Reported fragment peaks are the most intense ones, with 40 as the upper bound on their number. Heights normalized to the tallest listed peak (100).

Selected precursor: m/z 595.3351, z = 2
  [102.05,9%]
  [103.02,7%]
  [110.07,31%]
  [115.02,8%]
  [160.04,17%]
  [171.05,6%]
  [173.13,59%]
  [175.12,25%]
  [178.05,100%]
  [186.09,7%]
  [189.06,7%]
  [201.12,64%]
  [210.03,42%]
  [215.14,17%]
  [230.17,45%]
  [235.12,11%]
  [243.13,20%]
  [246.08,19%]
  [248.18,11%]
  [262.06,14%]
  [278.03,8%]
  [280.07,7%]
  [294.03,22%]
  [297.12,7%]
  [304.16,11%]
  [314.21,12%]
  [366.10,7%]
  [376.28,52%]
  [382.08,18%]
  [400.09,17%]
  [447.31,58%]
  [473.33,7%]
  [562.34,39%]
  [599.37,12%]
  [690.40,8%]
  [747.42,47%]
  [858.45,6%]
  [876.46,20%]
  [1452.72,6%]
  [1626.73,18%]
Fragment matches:
mz,ion
376.28,y1
447.31,y2
562.34,y3
690.40,y4
747.42,y5
876.46,y6
201.12,b2
314.21,b3
858.45,y6-H2O
173.13,a2
186.09,int GQ
215.14,int LE-CO
243.13,int LE
102.05,imm. E
230.17,cleaved tag
Candidates:
1) SLLEGQDAK[TMT6plex], probability 99%
Modifications: a TMT 6/10/11-plex tag on K9
Precursor error: +0.3 ppm
Explained intensity: 51%
Bonds covered: 7 of 8
Measured neutral mass: 1188.656 Da
Residues the ladder does not order: S1-L2

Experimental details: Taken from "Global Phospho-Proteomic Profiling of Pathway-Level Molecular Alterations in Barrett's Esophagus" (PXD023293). This sample is of Homo sapiens origin. The sample: material: esophageal biopsy; multiplexed: Barrett's esophagus, paired adjacent normal and non-Barrett's control biopsies. Proteins were cut into peptides with trypsin. Tandem mass spectra were obtained on Q Exactive HF-X. Charge deconvolution was applied to those fragments whose charge was readable.